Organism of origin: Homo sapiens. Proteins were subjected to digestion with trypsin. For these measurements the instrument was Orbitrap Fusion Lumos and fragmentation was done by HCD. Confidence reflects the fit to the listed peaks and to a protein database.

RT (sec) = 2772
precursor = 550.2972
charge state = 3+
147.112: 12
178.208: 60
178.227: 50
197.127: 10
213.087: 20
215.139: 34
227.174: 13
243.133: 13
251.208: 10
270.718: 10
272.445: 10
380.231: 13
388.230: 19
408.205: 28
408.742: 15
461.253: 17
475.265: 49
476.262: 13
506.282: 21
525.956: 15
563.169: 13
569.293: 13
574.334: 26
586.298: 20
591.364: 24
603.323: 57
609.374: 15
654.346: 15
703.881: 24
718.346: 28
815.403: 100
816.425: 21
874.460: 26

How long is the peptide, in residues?
Number of residues: 13.

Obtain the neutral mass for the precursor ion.
1647.870 Da = 3 × (m/z − 1.00728).

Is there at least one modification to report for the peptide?
Yep: a diglycine remnant of ubiquitin on K6.

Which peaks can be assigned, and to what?
213.087 PD internal
215.139 a2
243.133 b2
388.230 y3
408.205 y7²⁺
408.742 b6-H2O²⁺
461.253 b4-H2O
475.265 y4
574.334 b5-H2O
586.298 y5-NH3
603.323 y5
654.346 y10²⁺
703.881 y11²⁺
718.346 y6
815.403 y7

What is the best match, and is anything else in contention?
ELVHIK[+114.0429]PDQSNVR
Reliability: 99%

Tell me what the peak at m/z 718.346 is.
The peak at m/z 718.346 is the ion y6, which here means the last 6 residues (DQSNVR), charge 1+.

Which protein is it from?
Solute carrier family 12 member 4 (SLC12A4, Q9UP95), residues 1005 to 1017.

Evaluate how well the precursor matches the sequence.
Theoretical m/z 550.2970; mass error +0.3 ppm.

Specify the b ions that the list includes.
b2.